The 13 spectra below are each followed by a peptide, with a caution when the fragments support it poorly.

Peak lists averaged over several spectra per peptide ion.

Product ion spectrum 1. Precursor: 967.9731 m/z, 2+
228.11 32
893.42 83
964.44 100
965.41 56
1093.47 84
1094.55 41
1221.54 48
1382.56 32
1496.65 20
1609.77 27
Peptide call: VILNNC[+57.0215]QEAFEGASNLR
Confidence: 90%
Mods: carbamidomethylation on C6
Backbone bonds with an ion: 5 of 16
Annotated peaks:
y8	893.42
y9	964.44
y9 iso1	965.41
y10	1093.47
y10 iso1	1094.55
y11	1221.54
y14	1609.77

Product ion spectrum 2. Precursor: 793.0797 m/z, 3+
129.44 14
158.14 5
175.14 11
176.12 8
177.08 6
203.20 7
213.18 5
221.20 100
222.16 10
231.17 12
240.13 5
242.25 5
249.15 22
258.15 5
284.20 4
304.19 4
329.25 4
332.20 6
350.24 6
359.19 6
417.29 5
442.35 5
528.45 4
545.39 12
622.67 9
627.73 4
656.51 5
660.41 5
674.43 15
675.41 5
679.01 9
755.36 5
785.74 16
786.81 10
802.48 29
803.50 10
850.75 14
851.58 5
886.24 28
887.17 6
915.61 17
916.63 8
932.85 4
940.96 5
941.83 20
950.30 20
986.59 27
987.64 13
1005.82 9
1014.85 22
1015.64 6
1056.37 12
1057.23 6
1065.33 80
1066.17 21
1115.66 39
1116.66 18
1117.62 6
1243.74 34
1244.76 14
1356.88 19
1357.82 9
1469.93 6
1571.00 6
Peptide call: TFTEQAETLLKEAIQEQLER
Confidence: 99%
Mods: none
Backbone bonds with an ion: 18 of 19
Annotated peaks:
y1-NH3	158.14
y1	175.14
a2	221.20
b2-H2O	231.17
b2	249.15
y2	304.19
b3-H2O	332.20
b3	350.24
y3	417.29
y4-NH3	528.45
y4	545.39
y10++	622.67
y5-H2O	656.51
b6-H2O	660.41
y5	674.43
y5 iso1	675.41
y11++	679.01
y6	802.48
y6 iso1	803.50
y14++	850.75
y15++	886.24
y7	915.61
y7 iso1	916.63
y16++	950.30
y8	986.59
y8 iso1	987.64
y17-H2O++	1005.82
y17++	1014.85
y18-H2O++	1056.37
y18++	1065.33
y9	1115.66
y10	1243.74
y11	1356.88
y11 iso1	1357.82
y12	1469.93
y13	1571.00

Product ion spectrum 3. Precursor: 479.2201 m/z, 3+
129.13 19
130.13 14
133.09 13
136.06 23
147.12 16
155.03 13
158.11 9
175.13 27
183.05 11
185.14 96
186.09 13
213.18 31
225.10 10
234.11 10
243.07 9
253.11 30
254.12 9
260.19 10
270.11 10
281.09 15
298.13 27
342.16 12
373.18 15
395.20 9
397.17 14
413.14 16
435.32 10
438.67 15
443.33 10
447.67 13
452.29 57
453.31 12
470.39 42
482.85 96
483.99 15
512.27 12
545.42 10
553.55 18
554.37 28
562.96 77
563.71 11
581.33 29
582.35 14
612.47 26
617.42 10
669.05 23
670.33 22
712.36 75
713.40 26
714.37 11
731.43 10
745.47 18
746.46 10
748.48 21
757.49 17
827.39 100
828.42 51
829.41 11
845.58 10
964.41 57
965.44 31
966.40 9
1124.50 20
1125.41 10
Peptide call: VLVC[+57.0215]HDMEGGYR
Confidence: 99%
Mods: carbamidomethylation on C4
Backbone bonds with an ion: 10 of 11
Annotated peaks:
imm(Y)	136.06
y1-NH3	158.11
y1	175.13
a2	185.14
b2	213.18
y3	395.20
y4	452.29
y4 iso1	453.31
y8++	482.85
b9-H2O++	512.27
y9++	562.96
y5	581.33
y5 iso1	582.35
y10++	612.47
y11++	669.05
y6	712.36
y6 iso1	713.40
y7	827.39
y7 iso1	828.42
y8	964.41
y8 iso1	965.44
y9	1124.50
y9 iso1	1125.41

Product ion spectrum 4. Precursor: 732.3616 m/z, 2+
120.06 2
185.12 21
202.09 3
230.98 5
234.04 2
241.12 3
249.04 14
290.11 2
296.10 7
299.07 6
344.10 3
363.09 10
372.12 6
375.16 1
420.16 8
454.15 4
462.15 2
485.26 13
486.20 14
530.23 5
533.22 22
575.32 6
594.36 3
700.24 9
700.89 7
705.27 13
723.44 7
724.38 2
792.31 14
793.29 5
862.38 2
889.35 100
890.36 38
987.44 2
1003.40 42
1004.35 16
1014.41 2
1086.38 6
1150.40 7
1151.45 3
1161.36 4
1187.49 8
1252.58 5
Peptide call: VLTM[+15.9949]NPSGDLSSAR
Confidence: 99%
Mods: oxidation on M4
Backbone bonds with an ion: 7 of 13
Annotated peaks:
a2	185.12
b3-H2O	296.10
y7-H2O++	344.10
y4	420.16
y5	533.22
b5	575.32
y7	705.27
precursor-H2O++	723.44
y8	792.31
y8 iso1	793.29
y9	889.35
y9 iso1	890.36
y10	1003.40
y10 iso1	1004.35
y11	1150.40
y11 iso1	1151.45

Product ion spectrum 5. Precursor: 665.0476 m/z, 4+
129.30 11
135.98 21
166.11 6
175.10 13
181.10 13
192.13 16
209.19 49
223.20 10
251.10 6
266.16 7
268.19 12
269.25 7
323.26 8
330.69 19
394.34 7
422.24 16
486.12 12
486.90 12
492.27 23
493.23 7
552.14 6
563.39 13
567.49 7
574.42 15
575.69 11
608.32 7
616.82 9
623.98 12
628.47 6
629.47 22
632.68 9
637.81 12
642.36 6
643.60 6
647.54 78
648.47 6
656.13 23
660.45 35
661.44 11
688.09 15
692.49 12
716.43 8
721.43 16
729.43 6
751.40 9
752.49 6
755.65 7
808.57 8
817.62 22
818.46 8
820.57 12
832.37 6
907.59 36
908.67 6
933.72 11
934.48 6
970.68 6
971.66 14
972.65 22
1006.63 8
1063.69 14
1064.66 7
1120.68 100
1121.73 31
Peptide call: SYYTHVMHNLQGSDYSNPATSER
Confidence: 99%
Mods: none
Backbone bonds with an ion: 11 of 22
Annotated peaks:
imm(Y)	135.98
y1	175.10
a2	223.20
b2	251.10
y6++	330.69
y4	492.27
y4 iso1	493.23
y5	563.39
b9++	567.49
b10++	623.98
y6	660.45
y6 iso1	661.44
b11++	688.09
b12++	716.43
b6	751.40
b6 iso1	752.49
b14-H2O++	808.57
b14++	817.62
b16-H2O++	933.72
y9-H2O	1006.63

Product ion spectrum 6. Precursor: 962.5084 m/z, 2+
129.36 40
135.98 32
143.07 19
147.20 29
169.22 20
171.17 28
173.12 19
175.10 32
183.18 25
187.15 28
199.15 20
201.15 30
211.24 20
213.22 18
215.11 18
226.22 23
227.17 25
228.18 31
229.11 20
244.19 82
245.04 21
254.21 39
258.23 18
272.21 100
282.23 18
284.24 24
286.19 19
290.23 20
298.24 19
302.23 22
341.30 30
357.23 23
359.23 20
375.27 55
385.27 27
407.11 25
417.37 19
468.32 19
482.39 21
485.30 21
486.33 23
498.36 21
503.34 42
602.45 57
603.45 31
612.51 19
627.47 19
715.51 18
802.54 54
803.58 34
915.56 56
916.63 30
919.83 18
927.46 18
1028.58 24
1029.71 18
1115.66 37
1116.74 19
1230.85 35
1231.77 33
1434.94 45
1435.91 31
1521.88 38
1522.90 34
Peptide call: TSTLSGFDSLLSIVQMPK
Confidence: 99%
Mods: none
Backbone bonds with an ion: 14 of 17
Annotated peaks:
y1	147.20
b2-H2O	171.17
y2-H2O	226.22
y2-NH3	227.17
y2	244.19
b3-H2O	272.21
b3	290.23
y3-H2O	357.23
y3	375.27
b4-H2O	385.27
y4-H2O	485.30
y4-NH3	486.33
y4	503.34
y5	602.45
y6	715.51
y7	802.54
y7 iso1	803.58
y8	915.56
y8 iso1	916.63
y9	1028.58
y9 iso1	1029.71
y10	1115.66
y10 iso1	1116.74
y11	1230.85
y11 iso1	1231.77
y13	1434.94
y13 iso1	1435.91
y14	1521.88
y14 iso1	1522.90

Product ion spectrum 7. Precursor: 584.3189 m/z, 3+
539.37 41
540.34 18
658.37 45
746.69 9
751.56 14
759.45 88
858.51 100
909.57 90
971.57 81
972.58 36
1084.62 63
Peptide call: VAAPGGTIIIVTWC[+57.0215]HR
Confidence: 90%
Mods: carbamidomethylation on C14
Backbone bonds with an ion: 5 of 15
Annotated peaks:
y4	658.37
y13-H2O++	746.69
y5	759.45
y6	858.51
y7	971.57
y7 iso1	972.58
y8	1084.62

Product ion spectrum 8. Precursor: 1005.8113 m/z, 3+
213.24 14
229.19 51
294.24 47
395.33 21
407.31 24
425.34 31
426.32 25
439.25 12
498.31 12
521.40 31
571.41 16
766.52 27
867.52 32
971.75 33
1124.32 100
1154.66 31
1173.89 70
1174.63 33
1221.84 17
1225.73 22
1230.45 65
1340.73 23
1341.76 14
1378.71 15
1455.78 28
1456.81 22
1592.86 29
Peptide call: VEQSLLVTGFGYEHDDAWTTNMNLFK
Confidence: 99%
Mods: none
Backbone bonds with an ion: 15 of 25
Annotated peaks:
b2	229.19
y2	294.24
y3	407.31
y4	521.40
y6	766.52
y7	867.52
y16++	971.75
y19++	1124.32
y9	1154.66
y20++	1173.89
y10	1225.73
y21++	1230.45
y11	1340.73
y11 iso1	1341.76
y12	1455.78
y12 iso1	1456.81
y13	1592.86

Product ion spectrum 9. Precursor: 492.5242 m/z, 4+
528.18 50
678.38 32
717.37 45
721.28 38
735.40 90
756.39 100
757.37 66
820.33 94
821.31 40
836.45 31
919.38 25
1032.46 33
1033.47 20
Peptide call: VLVGHPHYEVTGGTILFK
Confidence: 60%
Annotated peaks:
y6	678.38
y7	735.40
y8	836.45
b9	1032.46
b9 iso1	1033.47

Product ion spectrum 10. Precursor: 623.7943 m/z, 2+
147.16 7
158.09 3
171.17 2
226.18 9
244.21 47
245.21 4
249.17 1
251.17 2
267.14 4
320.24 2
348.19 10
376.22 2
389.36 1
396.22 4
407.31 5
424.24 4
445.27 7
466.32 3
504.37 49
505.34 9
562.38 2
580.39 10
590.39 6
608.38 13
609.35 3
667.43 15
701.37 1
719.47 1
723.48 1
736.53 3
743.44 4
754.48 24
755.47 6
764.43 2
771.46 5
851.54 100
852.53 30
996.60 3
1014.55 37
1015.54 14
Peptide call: TMYPSYPYPK
Confidence: 99%
Mods: none
Backbone bonds with an ion: 8 of 9
Annotated peaks:
y1	147.16
y2-H2O	226.18
y2	244.21
y3-H2O	389.36
b3	396.22
y3	407.31
y4	504.37
y4 iso1	505.34
b5-H2O	562.38
b5	580.39
y5	667.43
y6-H2O	736.53
b6	743.44
y6	754.48
y6 iso1	755.47
y7	851.54
y7 iso1	852.53
y8-H2O	996.60
y8	1014.55
y8 iso1	1015.54

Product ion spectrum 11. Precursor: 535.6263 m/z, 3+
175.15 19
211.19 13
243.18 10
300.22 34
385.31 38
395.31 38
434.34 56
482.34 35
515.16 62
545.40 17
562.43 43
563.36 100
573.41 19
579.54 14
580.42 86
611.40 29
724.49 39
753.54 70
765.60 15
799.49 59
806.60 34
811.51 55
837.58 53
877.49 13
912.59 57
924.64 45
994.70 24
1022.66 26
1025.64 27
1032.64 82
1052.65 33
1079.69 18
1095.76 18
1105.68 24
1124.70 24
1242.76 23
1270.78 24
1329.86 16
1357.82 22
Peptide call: TSEVRPELLQGTFK
Confidence: 90%
Mods: none
Backbone bonds with an ion: 5 of 13
Annotated peaks:
b3-H2O	300.22
y3	395.31
y4-H2O	434.34
a5	545.40
y5-H2O	562.43
y5-NH3	563.36
b5	573.41
y5	580.42
b7	799.49
y7	806.60
b8	912.59
b9	1025.64
y9	1032.64
y11-NH3	1270.78

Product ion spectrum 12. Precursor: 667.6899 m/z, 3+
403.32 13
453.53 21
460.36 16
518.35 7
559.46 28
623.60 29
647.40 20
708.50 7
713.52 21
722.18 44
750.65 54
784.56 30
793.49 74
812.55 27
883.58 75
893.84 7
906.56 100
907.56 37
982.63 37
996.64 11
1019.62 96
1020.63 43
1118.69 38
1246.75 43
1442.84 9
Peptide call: VPASFGPVGAVLLENEHHK
Confidence: 90%
Mods: none
Backbone bonds with an ion: 8 of 18
Annotated peaks:
y3-H2O	403.32
b6	559.46
y5-NH3	647.40
y13++	722.18
y14++	750.65
y6	793.49
b9	812.55
b10	883.58
y17-H2O++	893.84
y7	906.56
y7 iso1	907.56
b11	982.63
y8	1019.62
y8 iso1	1020.63
y9	1118.69
y11	1246.75
y13	1442.84

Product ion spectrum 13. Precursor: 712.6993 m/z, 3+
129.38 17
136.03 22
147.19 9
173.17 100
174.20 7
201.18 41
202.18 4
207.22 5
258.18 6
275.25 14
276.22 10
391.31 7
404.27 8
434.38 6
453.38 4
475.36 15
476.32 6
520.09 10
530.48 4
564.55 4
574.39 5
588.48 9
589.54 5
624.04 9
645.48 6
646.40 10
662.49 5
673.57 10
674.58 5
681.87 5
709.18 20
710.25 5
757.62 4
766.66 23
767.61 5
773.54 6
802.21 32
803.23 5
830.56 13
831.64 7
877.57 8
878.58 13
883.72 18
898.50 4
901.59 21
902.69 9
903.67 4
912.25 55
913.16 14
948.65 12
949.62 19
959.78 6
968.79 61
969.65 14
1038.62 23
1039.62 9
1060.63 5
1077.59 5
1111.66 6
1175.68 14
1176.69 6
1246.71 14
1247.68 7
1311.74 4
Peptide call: TVLGYADAVAHHAGQAVAEGAK
Confidence: 99%
Mods: none
Backbone bonds with an ion: 17 of 21
Annotated peaks:
imm(Y)	136.03
y1	147.19
a2	173.17
b2	201.18
y3-NH3	258.18
y3	275.25
y4	404.27
y5	475.36
y5 iso1	476.32
y11++	520.09
y6	574.39
y12++	588.48
y13++	624.04
y7	645.48
y20+++	646.40
y14++ or b14-H2O++	673.57
y15++	709.18
y16-H2O++	757.62
y16++	766.66
y17++	802.21
y9	830.56
y18++	883.72
y10	901.59
y10 iso1	902.69
y19++	912.25
y20++	968.79
y11	1038.62
y11 iso1	1039.62
y12	1175.68
y12 iso1	1176.69
y13	1246.71
y13 iso1	1247.68

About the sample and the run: Species sampled: Zea mays. How were the ions fragmented? By HCD. Fragments were measured at unit resolution, so match them within 0.5 m/z.